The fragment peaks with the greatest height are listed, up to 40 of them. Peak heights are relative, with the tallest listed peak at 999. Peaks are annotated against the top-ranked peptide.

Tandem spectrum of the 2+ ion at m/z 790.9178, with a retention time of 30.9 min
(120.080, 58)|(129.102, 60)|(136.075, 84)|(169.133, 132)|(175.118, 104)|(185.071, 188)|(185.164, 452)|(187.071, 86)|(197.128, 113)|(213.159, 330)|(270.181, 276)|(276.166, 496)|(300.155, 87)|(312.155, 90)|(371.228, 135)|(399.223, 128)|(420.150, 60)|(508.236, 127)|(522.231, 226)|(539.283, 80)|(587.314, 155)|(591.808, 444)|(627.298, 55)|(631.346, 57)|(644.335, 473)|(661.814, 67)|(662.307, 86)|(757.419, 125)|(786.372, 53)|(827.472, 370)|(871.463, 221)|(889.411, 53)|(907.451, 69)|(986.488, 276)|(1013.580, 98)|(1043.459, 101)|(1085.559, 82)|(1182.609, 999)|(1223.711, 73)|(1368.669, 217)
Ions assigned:
y1 175.12
y2 276.17
y5 587.31
y6 644.34
y7 757.42
y8 871.46
y9 986.49
y10 1085.56
y11 1182.61
y11(2+) 591.81
y13 1368.67
b2 213.16
b3 270.18
b4 399.22
a2 185.16
a4 371.23
PV-CO internal 169.13
GE internal 187.07
PV internal 197.13
LGE internal 300.16
PVD internal 312.16
PVDNL internal 539.28
Leading candidate: VLGEPVDNLGPVDTR [99%]
Share of listed intensity explained: 74%
Cleavages seen: 11 of 14
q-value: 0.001
Source protein: ATP synthase subunit beta, chloroplastic (atpB, P19366)

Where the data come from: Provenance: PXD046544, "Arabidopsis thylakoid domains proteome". The biological source of the sample is Arabidopsis thaliana. Proteins were digested with trypsin. Data were collected with HCD fragmentation on Q Exactive.